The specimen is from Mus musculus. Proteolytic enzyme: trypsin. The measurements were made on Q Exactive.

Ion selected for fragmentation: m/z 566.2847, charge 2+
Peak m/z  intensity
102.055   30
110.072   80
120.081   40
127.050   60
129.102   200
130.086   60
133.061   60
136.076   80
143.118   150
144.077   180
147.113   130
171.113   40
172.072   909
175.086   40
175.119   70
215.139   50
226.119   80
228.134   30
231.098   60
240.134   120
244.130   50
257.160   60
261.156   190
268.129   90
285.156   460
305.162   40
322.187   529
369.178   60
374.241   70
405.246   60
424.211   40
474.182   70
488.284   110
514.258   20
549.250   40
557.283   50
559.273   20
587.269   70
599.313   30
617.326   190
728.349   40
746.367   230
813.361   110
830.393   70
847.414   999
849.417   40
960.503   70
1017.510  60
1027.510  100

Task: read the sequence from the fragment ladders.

The precursor appears at m/z 566.2847 with charge 2+; its neutral mass is 1130.555 Da.

Starting from water plus a proton (19.018), the y series reads from the C-terminus:
y1 147.113: +128.095 = K
y2 261.156: +114.043 = N
y3 374.241: +113.085 = L/I
y4 488.284: +114.043 = N
y5 617.326: +129.042 = E
y6 746.367: +129.041 = E
y7 847.414: +101.047 = T
y8 960.503: +113.089 = L/I
y9 1017.510: +57.007 = G
Beyond the last y ion, up to the whole peptide (MH+): 114.05 = N

b series, reading in from the N-terminus, initial value a proton (1.007):
b2 172.072: +171.065 = tentatively G + N, order unknown
b3 285.156: +113.084 = L/I

The match is the peptide NGITEENLNK. Its calculated mass is 1130.557 Da. Note that the steps do not separate L from I.

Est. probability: 0.99
Peak identities:
y7: 847.414
b2: 172.072
b3: 285.156
y6: 746.367
y1-H2O: 129.102
y2: 261.156
y5: 617.326
a2: 144.077
int GI-CO: 143.118
y1: 147.113
y4: 488.284
b3-NH3: 268.129
y3: 374.241
int TEEN: 474.182
y7-NH3: 830.393
y8: 960.503
y1-NH3: 130.086
int TE: 231.098
a3: 257.160
b4-NH3: 369.178
y9: 1017.510
int IT: 215.139
y2-NH3: 244.130
prec-H2O++: 557.283
int GI: 171.113
y7++: 424.211
y6-H2O: 728.349
Imm-E: 102.055
int NL: 228.134
y5-H2O: 599.313